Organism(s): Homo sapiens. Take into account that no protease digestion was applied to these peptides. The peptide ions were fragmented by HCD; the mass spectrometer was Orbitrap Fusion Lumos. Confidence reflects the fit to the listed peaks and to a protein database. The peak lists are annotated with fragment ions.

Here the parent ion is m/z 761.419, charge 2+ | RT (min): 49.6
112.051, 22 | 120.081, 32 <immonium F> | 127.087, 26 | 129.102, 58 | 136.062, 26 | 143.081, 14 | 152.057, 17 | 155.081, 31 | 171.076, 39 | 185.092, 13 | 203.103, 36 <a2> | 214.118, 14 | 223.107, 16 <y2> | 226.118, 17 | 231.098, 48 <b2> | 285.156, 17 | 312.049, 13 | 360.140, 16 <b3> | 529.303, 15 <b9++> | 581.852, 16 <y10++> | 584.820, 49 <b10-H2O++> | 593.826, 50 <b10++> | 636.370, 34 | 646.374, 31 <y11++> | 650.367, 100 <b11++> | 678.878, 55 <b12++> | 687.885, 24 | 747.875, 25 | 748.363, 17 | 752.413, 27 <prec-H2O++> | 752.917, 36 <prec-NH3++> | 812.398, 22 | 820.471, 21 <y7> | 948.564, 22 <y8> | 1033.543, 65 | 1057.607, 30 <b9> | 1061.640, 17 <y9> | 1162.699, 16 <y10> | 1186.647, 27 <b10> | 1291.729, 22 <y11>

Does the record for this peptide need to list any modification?
No, none to report.

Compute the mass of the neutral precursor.
Neutral mass = 2 × (m/z − 1.00728) = 1520.823 Da.

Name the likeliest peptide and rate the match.
TEETLKRAKEIGF (99%)

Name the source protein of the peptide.
Carbamoyl-phosphate synthase [ammonia], mitochondrial (CPS1, P31327), residues 900 to 912.